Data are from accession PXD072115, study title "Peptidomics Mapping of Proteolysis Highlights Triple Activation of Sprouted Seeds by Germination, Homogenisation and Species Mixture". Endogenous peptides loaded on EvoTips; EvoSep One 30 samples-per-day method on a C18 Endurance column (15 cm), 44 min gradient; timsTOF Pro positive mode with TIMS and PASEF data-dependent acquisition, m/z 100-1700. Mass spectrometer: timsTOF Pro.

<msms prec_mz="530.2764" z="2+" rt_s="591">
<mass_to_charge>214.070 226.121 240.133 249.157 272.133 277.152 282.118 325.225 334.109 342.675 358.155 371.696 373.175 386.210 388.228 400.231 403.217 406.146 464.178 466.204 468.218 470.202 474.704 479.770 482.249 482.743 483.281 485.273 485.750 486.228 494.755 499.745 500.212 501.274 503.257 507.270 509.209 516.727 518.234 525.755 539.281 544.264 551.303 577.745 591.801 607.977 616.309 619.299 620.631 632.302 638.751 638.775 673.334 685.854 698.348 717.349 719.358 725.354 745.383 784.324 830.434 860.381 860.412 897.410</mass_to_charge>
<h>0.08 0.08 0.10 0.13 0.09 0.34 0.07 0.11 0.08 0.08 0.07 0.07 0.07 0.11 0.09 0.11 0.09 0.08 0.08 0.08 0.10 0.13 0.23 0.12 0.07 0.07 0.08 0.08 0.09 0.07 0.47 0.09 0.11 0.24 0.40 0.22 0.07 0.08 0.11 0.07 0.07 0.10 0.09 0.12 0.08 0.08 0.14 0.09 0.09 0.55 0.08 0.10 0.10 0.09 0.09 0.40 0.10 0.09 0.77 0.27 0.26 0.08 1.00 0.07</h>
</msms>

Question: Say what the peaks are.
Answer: y3 388.228 | y4 503.257 | y5 632.302 | y6 745.383 | y7 860.412 | y8^2+ 494.755 | y2-NH3 272.133 | y4-NH3 486.228 | y8-H2O^2+ 485.750 | b5-H2O 539.281

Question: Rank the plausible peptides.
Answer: AKDLEDVNR
Posterior probability: 99%